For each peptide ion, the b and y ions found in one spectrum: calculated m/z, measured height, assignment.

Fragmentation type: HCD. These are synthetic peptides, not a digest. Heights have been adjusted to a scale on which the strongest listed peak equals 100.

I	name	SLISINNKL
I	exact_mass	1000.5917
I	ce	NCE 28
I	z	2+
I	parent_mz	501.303
MZ,abundance,label
132.102,3,y1
201.123,76,b2
260.197,5,y2
301.187,1,y5++
314.207,12,b3
344.703,1,y6++
374.240,6,y3
401.239,20,b4
401.245,20,y7++
457.787,1,y8++
488.283,19,y4
601.367,20,y5
688.399,100,y6
801.483,72,y7
870.504,1,b8
914.567,1,y8

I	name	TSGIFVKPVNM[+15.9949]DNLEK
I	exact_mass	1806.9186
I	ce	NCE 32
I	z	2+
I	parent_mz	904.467
MZ,abundance,label
147.113,22,y1
189.087,11,b2
246.108,51,b3
276.155,20,y2
359.193,49,b4
389.239,12,y3
503.282,23,y4
506.261,48,b5
538.258,5,y9++
602.306,9,y10++
605.329,31,b6
618.309,11,y5
725.374,9,y12++
733.424,9,b7
765.345,6,y6
879.388,10,y7
1075.509,100,y9
1203.604,36,y10
1302.672,12,y11
1305.651,5,b12
1449.741,17,y12

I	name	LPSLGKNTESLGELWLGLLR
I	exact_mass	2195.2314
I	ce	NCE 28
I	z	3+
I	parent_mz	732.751
MZ,abundance,label
175.119,8,y1
211.144,10,b2
288.203,8,y2
298.176,9,b3
379.240,7,y6++
401.287,8,y3
411.260,5,b4
435.782,5,y7++
458.309,89,y4
468.282,2,b5
470.759,4,b9++
514.275,12,b10++
528.814,1,y9++
570.817,8,b11++
571.393,77,y5
596.377,2,b6
599.327,7,b12++
663.849,49,b13++
710.420,2,b7
720.391,28,b14++
757.472,100,y6
811.467,2,b8
813.430,13,b15++
864.986,1,y15++
869.972,6,b16++
870.556,37,y7
893.497,8,y16++
898.483,3,b17++
940.510,8,b9
950.039,4,y17++
955.025,1,b18++
993.555,21,y18++
999.599,16,y8
1027.542,11,b10
1042.081,9,y19++
1056.620,54,y9
1140.626,6,b11
1169.704,6,y10
1197.647,3,b12
1256.736,7,y11
1326.690,9,b13
1439.774,6,b14

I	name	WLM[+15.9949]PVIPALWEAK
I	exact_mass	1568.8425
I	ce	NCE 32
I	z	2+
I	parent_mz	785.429
MZ,abundance,label
147.113,14,y1
218.150,13,y2
300.171,31,b2
347.193,7,y3
447.206,28,b3
533.272,17,y4
562.329,3,y10++
635.847,10,y11++
643.327,3,b5
646.356,7,y5
717.393,4,y6
756.411,2,b6
814.446,100,y7
924.501,2,b8
927.530,26,y8
1026.598,5,y9
1123.651,94,y10

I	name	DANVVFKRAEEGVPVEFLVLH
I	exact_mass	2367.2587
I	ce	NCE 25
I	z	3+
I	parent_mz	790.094
MZ,abundance,label
156.077,100,y1
187.071,5,b2
269.161,38,y2
301.114,27,b3
368.229,10,y3
400.183,36,b4
477.276,65,y8++
499.251,10,b5
565.801,11,b10++
630.323,12,b11++
708.367,85,b13++
756.894,9,b14++
757.424,9,y6
861.981,6,y15++
870.949,20,b16++
935.515,35,y16++
944.484,24,b17++
953.545,83,y8
985.049,52,y17++
1001.026,36,b18++
1001.553,39,b9
1050.560,40,b19++
1107.102,43,b20++
1415.728,13,b13

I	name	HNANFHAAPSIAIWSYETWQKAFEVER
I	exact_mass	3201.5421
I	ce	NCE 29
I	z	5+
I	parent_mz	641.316
MZ,abundance,label
175.119,21,y1
304.162,6,y2
403.230,11,y3
439.740,6,y7++
532.273,23,y4
580.783,69,b11++
596.809,17,y9++
616.302,19,b12++
647.333,50,y10++
672.844,95,b13++
679.341,32,y5
711.854,40,y11++
750.378,33,y6
793.386,68,y12++
809.400,13,b15++
836.902,100,y13++
878.473,22,y7
929.942,36,y14++
1006.532,12,y8

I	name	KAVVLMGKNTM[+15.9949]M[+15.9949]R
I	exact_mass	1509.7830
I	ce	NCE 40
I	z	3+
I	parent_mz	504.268
MZ,abundance,label
175.119,100,y1
200.139,44,b2
299.208,59,b3
322.154,13,y2
398.276,54,b4
406.691,13,y6++
435.202,33,y7++
500.722,46,y8++
511.360,57,b5
557.264,54,y9++
570.237,30,y4
606.799,17,y10++
642.401,10,b6
656.333,7,y11++
684.280,46,y5
691.851,4,y12++
699.422,9,b7
812.375,8,y6
869.397,38,y7
1000.437,24,y8
1113.521,7,y9

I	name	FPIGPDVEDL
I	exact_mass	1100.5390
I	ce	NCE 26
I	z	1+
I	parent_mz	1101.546
MZ,abundance,label
245.128,6,b2
415.234,7,b4
627.314,22,b6
687.320,50,y6
726.382,43,b7
744.341,100,y7
855.425,39,b8
857.425,21,y8
954.478,43,y9
970.452,46,b9

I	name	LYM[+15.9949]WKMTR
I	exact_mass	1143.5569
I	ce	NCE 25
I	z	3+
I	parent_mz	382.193
MZ,abundance,label
175.119,2,y1
268.155,1,y4++
276.167,3,y2
277.155,1,b2
361.194,5,y5++
407.207,10,y3
424.190,1,b3
434.712,28,y6++
435.206,12,b6++
516.244,100,y7++
535.302,9,y4
721.381,19,y5
868.417,1,y6

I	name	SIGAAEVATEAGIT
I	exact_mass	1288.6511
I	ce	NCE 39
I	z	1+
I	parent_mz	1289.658
MZ,abundance,label
201.123,75,b2
258.145,100,b3
329.182,58,b4
400.219,58,b5
529.262,42,b6
628.330,12,b7

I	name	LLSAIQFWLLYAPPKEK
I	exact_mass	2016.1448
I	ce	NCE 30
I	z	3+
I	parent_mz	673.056
MZ,abundance,label
147.113,16,y1
227.175,48,b2
299.682,9,y5++
501.303,7,y4
598.356,100,y5
669.393,37,y6
760.419,15,y12++
816.961,12,y13++
832.456,42,y7
852.480,10,y14++
895.996,49,y15++
945.540,28,y8
952.538,16,y16++
959.535,12,b8
1058.625,22,y9
1244.704,16,y10
1391.772,10,y11

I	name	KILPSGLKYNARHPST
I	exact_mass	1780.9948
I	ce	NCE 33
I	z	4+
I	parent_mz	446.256
MZ,abundance,label
120.066,64,y1
207.098,29,y2
242.186,19,b2
304.150,100,y3
355.270,44,b3
358.521,2,y9+++
372.225,1,b10+++
391.699,4,y7++
415.223,3,y11+++
441.209,4,y4
444.234,2,y12+++
447.938,7,b12+++
452.323,6,b4
473.230,12,y8++
476.585,95,y13+++
493.625,55,b13+++
514.279,22,y14+++
525.975,2,b14+++
537.278,36,y9++
554.986,3,b15+++
593.820,6,y10++
596.377,11,b6
597.310,10,y5
622.331,27,y11++
665.847,55,y12++
668.347,8,y6
671.404,9,b12++
709.461,4,b7
714.373,90,y13++
739.933,4,b13++
770.915,3,y14++
782.390,14,y7
945.454,17,y8
1073.549,4,y9